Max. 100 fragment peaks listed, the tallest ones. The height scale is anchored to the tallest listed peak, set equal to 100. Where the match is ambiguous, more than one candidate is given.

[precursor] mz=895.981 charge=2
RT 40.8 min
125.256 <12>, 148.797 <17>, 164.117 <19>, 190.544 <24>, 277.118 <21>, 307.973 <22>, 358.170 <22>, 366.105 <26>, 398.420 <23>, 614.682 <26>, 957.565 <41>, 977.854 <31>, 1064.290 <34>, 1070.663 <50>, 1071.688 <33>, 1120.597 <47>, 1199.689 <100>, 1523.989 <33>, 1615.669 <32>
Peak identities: 277.118 = b2, 957.565 = y8, 1070.663 = y9, 1199.689 = y10
Assignment: EFSDIELNLLDTILR (confidence 0.90)
PTMs: none; Share of listed intensity explained: 34%; Measured neutral mass: 1789.947 Da

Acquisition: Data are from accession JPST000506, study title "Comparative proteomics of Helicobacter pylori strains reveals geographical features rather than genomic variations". Protein cleavage by trypsin.